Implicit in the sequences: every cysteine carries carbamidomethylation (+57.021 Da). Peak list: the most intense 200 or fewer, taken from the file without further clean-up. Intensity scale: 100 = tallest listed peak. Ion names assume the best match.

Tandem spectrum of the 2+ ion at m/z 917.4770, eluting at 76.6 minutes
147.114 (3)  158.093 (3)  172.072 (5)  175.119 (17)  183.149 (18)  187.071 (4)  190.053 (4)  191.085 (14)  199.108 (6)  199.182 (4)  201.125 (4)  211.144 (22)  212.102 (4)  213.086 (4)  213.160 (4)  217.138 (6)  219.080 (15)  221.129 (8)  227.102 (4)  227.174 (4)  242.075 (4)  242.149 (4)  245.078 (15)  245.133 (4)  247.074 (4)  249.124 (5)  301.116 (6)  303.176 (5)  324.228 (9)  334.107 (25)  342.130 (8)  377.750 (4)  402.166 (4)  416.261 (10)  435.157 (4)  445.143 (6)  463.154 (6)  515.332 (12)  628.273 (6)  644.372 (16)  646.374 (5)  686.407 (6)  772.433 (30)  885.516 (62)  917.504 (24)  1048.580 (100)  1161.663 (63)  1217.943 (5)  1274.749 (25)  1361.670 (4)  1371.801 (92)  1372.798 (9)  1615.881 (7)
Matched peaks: 175.12 [y1 +R], 303.18 [y2 +Q], 416.26 [y3 +L], 515.33 [y4 +V], 644.37 [y5 +Q(deam)], 772.43 [y6 +Q], 885.52 [y7 +L], 1048.58 [y8 +Y], 1161.66 [y9 +L], 1274.75 [y10 +L], 1371.80 [y11 +P], 686.41 [y11^2+], 1615.88 [y13 +DE], 219.08 [b2 +SM], 334.11 [b3 +D], 463.15 [b4 +E], 158.09 [y1-NH3], 445.14 [b4-H2O], 191.09 [a2], 435.16 [a4], 183.15 [int. PL-CO], 199.11 [int. EP-CO], 199.18 [int. LL-CO], 211.14 [int. PL], 213.16 [int. VL], 227.10 [int. EP], 227.17 [int. LL], 242.15 [int. LQ], 245.08 [int. DE], 247.07 [int. MD], 324.23 [int. PLL], 342.13 [int. DEP], 1372.80 [y11 isotope]
Ranking:
- SMDEPLLYLQQ(deam)VLQR, probability 0.98
Modifications: deamidation on Q11
Elemental formula: C81H132N20O26S
Calculated mass: 1832.9342 Da
Bonds covered: 13 of 14
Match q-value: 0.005
Order not fixed by the main ion series: S1-M2

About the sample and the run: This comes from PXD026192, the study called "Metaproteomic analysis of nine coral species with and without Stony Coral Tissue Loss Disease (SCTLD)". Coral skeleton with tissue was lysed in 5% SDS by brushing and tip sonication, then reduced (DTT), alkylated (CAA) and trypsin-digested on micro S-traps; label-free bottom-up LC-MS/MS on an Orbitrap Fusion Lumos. Proteins were subjected to digestion with trypsin. The instrument used was Orbitrap Fusion Lumos.